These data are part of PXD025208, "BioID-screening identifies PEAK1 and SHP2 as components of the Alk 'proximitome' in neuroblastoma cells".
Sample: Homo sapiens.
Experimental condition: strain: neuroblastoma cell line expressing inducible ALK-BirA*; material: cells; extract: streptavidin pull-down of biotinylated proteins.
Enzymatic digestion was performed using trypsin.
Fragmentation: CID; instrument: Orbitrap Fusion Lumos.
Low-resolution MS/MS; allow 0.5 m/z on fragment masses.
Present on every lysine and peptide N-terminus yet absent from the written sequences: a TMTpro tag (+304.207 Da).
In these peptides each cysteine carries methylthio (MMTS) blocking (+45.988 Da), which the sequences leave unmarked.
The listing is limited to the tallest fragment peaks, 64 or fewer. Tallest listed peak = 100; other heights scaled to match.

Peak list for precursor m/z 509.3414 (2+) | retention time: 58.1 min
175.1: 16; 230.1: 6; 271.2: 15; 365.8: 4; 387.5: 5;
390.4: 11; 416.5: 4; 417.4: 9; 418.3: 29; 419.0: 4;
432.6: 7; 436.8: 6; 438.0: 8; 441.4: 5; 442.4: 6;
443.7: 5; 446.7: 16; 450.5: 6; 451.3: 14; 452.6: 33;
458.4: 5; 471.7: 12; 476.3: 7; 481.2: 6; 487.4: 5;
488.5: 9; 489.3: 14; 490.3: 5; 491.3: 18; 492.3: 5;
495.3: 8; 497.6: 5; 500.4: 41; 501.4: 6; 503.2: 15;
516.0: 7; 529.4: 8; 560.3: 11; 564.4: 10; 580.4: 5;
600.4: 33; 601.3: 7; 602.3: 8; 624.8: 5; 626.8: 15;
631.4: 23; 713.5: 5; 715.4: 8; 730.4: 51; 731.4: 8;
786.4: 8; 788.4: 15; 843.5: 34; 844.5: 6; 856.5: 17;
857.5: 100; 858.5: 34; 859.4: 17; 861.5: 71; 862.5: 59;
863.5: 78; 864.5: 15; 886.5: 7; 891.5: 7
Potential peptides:
  LAAAVLR | very high
Calculated monoisotopic mass: 1016.6667 Da
Share of listed intensity explained: 30%
Cleavages seen: 6 of 6
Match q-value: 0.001
Source protein: Ankyrin repeat and KH domain-containing protein 1 (ANKHD1, Q8IWZ3)
Protein positions: 79-85
Species: Homo sapiens
Order not shown by the fragments: none
Peak identities:
175.1 → y1
271.2 → y2-NH3
390.4 → a1
418.3 → b1
489.3 → b2
490.3 → b2 M+1
500.4 → parent-H2O++
529.4 → y5
560.3 → b3
600.4 → y6
601.3 → y6 M+1
631.4 → b4
730.4 → b5
731.4 → b5 M+1
843.5 → b6
844.5 → b6 M+1